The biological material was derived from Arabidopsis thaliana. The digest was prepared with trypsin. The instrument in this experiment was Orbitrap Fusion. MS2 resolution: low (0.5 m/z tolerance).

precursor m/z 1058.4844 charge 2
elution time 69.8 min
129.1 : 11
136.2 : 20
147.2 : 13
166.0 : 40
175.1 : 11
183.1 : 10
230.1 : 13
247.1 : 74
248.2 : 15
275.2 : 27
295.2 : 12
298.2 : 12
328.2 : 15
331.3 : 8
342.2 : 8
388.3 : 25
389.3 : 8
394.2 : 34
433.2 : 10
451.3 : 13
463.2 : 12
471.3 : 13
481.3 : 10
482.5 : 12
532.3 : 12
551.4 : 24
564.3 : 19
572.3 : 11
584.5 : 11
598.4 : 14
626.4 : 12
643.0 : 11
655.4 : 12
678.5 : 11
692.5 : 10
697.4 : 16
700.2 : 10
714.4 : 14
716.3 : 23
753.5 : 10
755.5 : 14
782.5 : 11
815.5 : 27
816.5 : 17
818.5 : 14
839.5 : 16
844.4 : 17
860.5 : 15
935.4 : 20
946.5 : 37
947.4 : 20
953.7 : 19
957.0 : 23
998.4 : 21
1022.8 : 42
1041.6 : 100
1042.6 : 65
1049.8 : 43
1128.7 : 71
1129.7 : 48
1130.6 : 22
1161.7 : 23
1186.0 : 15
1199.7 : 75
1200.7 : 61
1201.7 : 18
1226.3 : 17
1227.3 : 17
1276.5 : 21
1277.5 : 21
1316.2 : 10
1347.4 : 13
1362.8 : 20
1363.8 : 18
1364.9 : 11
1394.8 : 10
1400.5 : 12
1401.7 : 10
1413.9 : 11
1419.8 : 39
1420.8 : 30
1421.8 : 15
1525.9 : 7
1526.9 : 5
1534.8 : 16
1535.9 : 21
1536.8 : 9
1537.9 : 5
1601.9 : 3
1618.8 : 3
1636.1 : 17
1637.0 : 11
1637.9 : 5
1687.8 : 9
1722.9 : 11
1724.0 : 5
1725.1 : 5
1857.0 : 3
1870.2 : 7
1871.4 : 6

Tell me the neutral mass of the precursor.
Applying (m/z − 1.00728) × 2 yields 2114.954 Da.

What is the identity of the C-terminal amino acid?
Lysine, symbol K.

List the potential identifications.
VM[Oxidation]FSTDGYASPETYYLGAK (prob. 99%)

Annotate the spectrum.
147.2: y1 +K, 275.2: y3 +GA, 388.3: y4 +L, 551.4: y5 +Y, 714.4: y6 +Y, 815.5: y7 +T, 1041.6: y9 +PE, 1128.7: y10 +S, 1199.7: y11 +A, 1362.8: y12 +Y, 1419.8: y13 +G, 1534.8: y14 +D, 818.5: y15^2 +T, 1722.9: y16 +S, 935.4: y17^2 +F, 247.1: b2 +VM[Oxidation], 394.2: b3 +F, 481.3: b4 +S, 697.4: b6 +TD, 129.1: y1-H2O, 1618.8: y15-NH3, 463.2: b4-H2O, 564.3: b5-H2O, 1049.8: parent-H2O^2, 136.2: imm(Y), 389.3: y4 iso1, 816.5: y7 iso1, 1042.6: y9 iso1, 1129.7: y10 iso1, 1200.7: y11 iso1, 1363.8: y12 iso1, 1420.8: y13 iso1, 1724.0: y16 iso1

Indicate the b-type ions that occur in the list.
b2, b3, b4 and b6.

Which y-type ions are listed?
y1, y3, y4, y5, y6, y7, y9, y10, y11, y12, y13, y14, y15, y16 and y17.

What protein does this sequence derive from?
(thale cress) hypothetical protein (AT9943_LOCUS13494, A0A7G2EWY9), residues 366 to 384; the same sequence is also encoded elsewhere (other genes: 7).

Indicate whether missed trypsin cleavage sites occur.
There are none.